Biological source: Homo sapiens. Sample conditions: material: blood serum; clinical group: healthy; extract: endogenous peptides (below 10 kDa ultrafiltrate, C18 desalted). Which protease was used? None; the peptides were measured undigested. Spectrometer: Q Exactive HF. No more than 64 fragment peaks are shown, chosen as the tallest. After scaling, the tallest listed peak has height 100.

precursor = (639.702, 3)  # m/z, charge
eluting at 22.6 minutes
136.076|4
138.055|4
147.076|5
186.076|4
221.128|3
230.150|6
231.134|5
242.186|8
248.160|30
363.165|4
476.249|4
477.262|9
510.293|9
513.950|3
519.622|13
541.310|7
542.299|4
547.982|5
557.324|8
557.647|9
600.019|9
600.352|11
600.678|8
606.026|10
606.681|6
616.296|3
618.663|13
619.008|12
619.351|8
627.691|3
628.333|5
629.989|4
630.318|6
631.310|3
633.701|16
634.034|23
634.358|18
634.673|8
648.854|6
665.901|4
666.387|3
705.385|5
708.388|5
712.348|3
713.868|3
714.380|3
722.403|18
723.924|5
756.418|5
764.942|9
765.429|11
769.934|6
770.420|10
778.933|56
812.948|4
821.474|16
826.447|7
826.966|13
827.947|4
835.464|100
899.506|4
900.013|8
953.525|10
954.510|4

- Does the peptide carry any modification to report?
  Yes, the peptide has cyclisation to pyroglutamate on the N-terminus.

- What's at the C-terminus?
  Threonine, T.

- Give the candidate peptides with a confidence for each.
  (pyro)-QDGGKSRLKKSQFLIKT (high, 99%)

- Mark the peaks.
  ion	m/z
b(15)^2+	835.46
b(14)^2+	778.93
y(2)	248.16
precursor-NH3^3+	634.03
b(13)^2+	722.40
precursor-H2O^3+	633.70
b(15)-NH3^2+	826.97
b(14)-NH3^2+	770.42
b(9)	953.53
b(9)^2+	477.26
internal-LK	242.19
b(16)^2+ 13C	900.01
b(10)^2+	541.31
b(12)^2+	648.85
y(2)-H2O	230.15
b(14)-H2O^2+	769.93
y(2)-NH3	231.13
b(16)^2+	899.51
internal-SQFL	476.25
internal-SQF	363.17
b(13)-NH3^2+	713.87
b(7)	712.35

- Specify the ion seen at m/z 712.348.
  m/z 712.348 is identified as b(7), representing the first 7 residues (QDGGKSR), charge 1+.